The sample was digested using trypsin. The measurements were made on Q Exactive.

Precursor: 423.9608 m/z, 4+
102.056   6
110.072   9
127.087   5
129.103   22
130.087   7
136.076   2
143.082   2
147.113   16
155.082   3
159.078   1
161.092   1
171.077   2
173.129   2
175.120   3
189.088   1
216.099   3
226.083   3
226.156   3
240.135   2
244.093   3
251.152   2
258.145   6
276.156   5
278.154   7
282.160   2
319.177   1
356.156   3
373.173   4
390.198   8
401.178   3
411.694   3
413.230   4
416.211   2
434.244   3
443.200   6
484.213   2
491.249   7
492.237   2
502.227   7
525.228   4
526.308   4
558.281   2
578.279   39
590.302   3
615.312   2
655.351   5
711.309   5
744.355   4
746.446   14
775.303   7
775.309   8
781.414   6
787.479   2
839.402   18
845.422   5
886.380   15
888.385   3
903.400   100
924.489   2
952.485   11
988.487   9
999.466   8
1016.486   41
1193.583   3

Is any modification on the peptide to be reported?
Reportable modification: yes; oxidation on M4.

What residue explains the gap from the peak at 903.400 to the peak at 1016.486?
The spacing of 113.086 matches leucine or isoleucine (L/I), whose residue mass is 113.084.

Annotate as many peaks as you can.
y1 147.113
y2 276.156
y3 390.198
y4 491.249
y5 578.279
b2 226.156
b8 903.400
b9 1016.486
b10++ 558.281
y1-H2O 129.103
y1-NH3 130.087
y2-H2O 258.145
y3-NH3 373.173
b8-CH4SO 839.402
b8-NH3 886.380
b8-H2O++ 443.200
b9-CH4SO 952.485
b9-NH3 999.466
a9 988.487
internal-PG-CO 127.087
internal-PG 155.082
internal-ST-CO 161.092
internal-ST-H2O 171.077
internal-ST 189.088
internal-TN 216.099
internal-NE-H2O 226.083
internal-NE 244.093
imm(E) 102.056

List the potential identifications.
KPGM(+15.99)SRDDLVSTNEK [99%]

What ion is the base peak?
That peak, m/z 903.400, is b8: the first 8 residues (KPGMSRDD), charge 1+.

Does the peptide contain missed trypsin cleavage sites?
Total missed: 1 (after R6).